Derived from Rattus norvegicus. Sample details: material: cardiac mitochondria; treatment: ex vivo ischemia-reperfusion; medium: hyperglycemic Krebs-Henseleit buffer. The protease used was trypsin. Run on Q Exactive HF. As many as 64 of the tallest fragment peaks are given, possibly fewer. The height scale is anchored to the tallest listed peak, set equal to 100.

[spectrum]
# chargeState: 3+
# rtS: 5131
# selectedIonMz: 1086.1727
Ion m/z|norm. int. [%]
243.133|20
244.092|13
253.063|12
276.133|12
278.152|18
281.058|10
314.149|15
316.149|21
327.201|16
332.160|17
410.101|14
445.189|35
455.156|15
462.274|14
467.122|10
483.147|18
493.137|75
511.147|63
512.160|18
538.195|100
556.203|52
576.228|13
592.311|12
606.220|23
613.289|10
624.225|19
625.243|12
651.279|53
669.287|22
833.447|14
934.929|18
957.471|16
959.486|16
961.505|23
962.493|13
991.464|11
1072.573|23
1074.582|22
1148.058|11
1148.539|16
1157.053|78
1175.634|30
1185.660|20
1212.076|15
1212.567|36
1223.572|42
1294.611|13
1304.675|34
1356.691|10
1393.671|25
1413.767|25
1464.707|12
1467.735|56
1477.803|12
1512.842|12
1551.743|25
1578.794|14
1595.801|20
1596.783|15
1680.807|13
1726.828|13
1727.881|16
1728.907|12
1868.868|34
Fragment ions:
- y2, 278.152
- y5, 592.311
- y8, 957.471
- y10, 1223.572
- y12, 1393.671
- y13, 1464.707
- y14, 1551.743
- y15, 1680.807
- y17, 1868.868
- y17++, 934.929
- y18++, 991.464
- y21++, 1157.053
- y23++, 1294.611
- b3, 455.156
- b4, 556.203
- b5, 669.287
- y21-H2O++, 1148.058
- y21-NH3++, 1148.539
- y22-H2O++, 1212.076
- y22-NH3++, 1212.567
- b4-H2O, 538.195
- b5-H2O, 651.279
- int FQ, 276.133
- int PSF-H2O, 314.149
- int PSF, 332.160
Sequence: C(+125.05)PETLFQPSFIGMESAGIHETTYNSIMK
Confidence in the match: 99%
Could also be: none close
Chemical formula: C144H218N34O46S3 | Precursor mass error: +1.1 ppm | Observed mass: 3255.496 Da